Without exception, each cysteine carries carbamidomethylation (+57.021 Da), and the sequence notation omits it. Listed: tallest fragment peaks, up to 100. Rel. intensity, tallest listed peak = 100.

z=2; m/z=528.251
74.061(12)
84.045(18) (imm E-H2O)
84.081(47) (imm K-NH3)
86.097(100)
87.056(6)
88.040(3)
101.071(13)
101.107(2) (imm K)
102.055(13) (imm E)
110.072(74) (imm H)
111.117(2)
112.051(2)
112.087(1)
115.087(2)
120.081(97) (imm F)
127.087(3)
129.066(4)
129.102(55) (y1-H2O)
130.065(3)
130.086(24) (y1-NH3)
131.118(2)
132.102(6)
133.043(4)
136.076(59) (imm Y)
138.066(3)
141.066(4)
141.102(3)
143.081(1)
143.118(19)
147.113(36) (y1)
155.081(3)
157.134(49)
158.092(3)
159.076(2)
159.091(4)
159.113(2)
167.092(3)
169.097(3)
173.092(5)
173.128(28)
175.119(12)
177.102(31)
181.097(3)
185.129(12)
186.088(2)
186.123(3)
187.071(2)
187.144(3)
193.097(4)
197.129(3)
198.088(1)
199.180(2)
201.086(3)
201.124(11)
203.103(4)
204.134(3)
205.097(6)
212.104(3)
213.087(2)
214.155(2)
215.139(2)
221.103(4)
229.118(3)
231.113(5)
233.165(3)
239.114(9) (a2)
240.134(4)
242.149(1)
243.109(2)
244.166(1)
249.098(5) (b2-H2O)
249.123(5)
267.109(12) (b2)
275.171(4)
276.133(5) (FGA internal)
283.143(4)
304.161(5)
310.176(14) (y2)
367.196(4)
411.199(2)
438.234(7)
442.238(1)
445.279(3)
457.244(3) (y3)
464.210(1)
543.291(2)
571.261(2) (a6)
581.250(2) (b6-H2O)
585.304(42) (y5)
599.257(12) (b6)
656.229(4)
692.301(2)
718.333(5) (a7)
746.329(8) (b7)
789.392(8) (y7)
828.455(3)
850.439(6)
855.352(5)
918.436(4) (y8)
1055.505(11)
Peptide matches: {"HEGFGAFYK": "99%"}
Modifications: none; Theoretical neutral mass: 1054.4872 Da; Intensity explained: 52%; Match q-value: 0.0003; Precursor neutral mass: 1054.487 Da

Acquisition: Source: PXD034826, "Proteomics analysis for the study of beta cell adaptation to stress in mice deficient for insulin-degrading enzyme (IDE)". Organism: Mus musculus. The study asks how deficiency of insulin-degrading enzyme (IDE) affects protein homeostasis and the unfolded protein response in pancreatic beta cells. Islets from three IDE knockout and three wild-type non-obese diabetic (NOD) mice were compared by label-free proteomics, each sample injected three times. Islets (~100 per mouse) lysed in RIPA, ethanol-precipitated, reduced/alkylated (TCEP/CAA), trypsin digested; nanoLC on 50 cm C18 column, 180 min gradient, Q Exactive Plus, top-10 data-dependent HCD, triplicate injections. Experimental condition: strain: NOD; material: pancreatic islets. Cleaved with trypsin. The peak lists were processed by MaxQuant, which moves fragments of known charge to their 1+ m/z.